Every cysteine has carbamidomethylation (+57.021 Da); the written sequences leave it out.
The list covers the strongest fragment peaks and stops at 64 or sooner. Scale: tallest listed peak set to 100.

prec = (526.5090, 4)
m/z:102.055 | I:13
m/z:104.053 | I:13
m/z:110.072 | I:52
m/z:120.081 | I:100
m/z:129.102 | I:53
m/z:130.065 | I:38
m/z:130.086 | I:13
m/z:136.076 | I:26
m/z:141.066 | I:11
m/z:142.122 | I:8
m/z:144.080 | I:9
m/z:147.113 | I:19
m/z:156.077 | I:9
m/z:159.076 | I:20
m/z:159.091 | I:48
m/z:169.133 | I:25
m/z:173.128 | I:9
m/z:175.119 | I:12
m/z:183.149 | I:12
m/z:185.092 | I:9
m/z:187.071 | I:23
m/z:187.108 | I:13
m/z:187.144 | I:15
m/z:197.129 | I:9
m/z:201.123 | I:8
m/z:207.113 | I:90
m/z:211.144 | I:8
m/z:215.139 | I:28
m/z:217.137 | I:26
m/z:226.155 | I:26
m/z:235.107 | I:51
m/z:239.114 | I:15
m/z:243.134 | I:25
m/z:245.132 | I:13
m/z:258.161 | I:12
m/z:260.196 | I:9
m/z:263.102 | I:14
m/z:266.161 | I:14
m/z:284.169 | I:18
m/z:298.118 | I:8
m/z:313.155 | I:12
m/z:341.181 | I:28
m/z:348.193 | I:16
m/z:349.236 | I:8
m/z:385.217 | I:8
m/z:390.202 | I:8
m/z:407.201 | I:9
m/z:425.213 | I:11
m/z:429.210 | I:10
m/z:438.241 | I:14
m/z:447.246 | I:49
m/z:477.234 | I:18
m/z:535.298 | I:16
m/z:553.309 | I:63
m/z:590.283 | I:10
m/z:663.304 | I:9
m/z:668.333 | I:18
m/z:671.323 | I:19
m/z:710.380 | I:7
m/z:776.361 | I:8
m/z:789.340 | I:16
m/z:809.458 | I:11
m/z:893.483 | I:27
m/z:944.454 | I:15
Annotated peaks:
mz,ion
102.055,immonium E
110.072,immonium H
120.081,immonium F
129.102,y1-H2O
130.086,y1-NH3
147.113,y1
159.076,int GE-CO
159.091,immonium W
187.071,int GE
207.113,a2
215.139,int IE-CO
226.155,int PK
235.107,b2
239.114,int TH
243.134,int IE
263.102,int FD
266.161,y2-H2O
284.169,y2
341.181,int DPK
348.193,b3
385.217,y3
390.202,y7-NH3(2+)
407.201,int PATH
429.210,int IEW
438.241,y4-H2O
447.246,y8(2+)
477.234,b4
535.298,y5-H2O
553.309,y5
663.304,b5
668.333,y6
671.323,y12(2+)
893.483,y8
Ranking:
1) SFIEWVGEFDPKDPATHK: near certain
Modifications: none
Formula: C98H139N23O29
Theoretical neutral mass: 2102.0109 Da
Source protein: Rab GDP dissociation inhibitor (NCU05288, Q7S909)
Residues: 152-169
Organism: Neurospora crassa
Order not shown by the fragments: S1-F2, G7-D10, P11-K12, P14-A15

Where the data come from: Organism: Neurospora crassa. Cleavage enzyme: trypsin. Instrument for these spectra: Q Exactive.